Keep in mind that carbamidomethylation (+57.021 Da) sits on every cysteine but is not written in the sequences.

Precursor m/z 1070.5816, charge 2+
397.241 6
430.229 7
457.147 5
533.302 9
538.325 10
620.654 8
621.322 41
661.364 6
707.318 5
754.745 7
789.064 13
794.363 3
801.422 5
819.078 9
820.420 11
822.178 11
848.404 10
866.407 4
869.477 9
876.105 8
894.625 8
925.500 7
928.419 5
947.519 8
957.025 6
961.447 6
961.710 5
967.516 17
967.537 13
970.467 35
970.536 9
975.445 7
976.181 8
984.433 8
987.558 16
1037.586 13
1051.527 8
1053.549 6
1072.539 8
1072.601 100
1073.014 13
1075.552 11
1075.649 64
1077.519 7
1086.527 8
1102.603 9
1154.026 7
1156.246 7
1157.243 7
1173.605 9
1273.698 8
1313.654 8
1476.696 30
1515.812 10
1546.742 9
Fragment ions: 533.302: y5; 538.325: b5; 661.364: y6; 947.519: y20-H2O++; 967.537: b10; 970.536: y10-NH3; 987.558: y10; 1102.603: y11; 1173.605: y12; 1515.812: y16
Putative IDs:
1) IDPVLSSGVVADGLGVQSSLAR 0.90
PTMs: none | Chemical formula: C92H158N26O32 | Calculated mass: 2139.1535 Da | Precursor error: -2.3 ppm | Residues the ladder does not order: I1-L5, S7-V10, G13-V16, S18-R22

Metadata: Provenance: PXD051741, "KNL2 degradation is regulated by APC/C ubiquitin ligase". Taxonomy: Arabidopsis thaliana. Proteins were proteolysed with trypsin. Instrument | maXis.